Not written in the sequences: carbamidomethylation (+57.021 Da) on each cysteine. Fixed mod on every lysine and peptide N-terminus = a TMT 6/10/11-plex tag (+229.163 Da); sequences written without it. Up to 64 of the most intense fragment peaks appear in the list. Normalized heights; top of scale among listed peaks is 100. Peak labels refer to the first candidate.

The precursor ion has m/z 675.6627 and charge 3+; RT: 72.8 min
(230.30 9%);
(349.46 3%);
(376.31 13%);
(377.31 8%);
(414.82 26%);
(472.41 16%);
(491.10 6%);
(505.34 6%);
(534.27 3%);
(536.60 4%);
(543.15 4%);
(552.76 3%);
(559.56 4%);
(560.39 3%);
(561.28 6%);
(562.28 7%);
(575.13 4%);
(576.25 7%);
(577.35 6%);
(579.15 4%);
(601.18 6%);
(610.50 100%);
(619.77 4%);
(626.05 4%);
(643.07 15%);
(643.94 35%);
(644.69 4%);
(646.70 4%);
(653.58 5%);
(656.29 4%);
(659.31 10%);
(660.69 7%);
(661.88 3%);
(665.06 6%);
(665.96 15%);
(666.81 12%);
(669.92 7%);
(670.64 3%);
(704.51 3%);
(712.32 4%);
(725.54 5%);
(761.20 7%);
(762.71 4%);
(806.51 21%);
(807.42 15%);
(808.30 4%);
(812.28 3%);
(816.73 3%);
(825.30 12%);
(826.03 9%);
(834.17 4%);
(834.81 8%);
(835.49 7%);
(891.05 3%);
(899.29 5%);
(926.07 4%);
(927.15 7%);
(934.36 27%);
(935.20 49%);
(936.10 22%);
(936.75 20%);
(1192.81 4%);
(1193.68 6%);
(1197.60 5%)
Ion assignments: no ion series assigned
Call: no confident match
Precursor neutral mass: 2023.966 Da

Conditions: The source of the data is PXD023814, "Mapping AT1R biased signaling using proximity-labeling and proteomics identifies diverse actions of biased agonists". Source species: Homo sapiens. Sample details: material: cells (streptavidin-enriched proximity-labeled proteins); genotype: doxycycline-inducible AT1R-APEX overexpression; extract: biotin-streptavidin enrichment; method: TMT multiplexed labeling, Orbitrap. Digestion: trypsin. Method used for fragmentation: CID. Fragments were measured at unit resolution, so match them within 0.5 m/z.